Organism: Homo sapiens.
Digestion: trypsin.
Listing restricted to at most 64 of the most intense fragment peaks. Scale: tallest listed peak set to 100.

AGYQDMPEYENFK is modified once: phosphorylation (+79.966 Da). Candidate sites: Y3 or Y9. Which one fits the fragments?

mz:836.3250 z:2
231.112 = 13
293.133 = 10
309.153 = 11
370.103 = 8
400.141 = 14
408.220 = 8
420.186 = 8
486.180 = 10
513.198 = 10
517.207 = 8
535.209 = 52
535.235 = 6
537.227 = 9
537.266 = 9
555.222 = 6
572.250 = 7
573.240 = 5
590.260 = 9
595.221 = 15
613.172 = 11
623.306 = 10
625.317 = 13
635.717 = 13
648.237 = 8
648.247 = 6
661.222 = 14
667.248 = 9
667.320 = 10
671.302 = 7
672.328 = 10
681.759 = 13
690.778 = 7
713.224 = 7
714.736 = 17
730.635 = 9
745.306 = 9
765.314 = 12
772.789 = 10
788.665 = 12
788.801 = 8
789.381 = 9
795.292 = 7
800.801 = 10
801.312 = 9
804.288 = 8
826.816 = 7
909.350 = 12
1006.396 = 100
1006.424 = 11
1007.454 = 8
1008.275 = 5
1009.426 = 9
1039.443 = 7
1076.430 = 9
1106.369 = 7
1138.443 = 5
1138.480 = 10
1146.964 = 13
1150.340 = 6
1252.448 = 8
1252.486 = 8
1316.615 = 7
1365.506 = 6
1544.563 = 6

Site = Y9; peptide = AGYQDMPEY(ph)ENFK. The modification must be on Y9, not on Y3, to fit b5 at 535.209, y6 at 909.350 and y7 at 1006.396.

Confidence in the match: near certain
Fragment annotation: 408.220 y3, 420.186 b4, 517.207 b5-H2O, 535.209 b5, 537.266 y4, 648.247 b6-H2O, 681.759 y10-H2O²⁺, 745.306 b7-H2O, 800.801 y12²⁺, 909.350 y6, 1006.396 y7, 1252.448 y9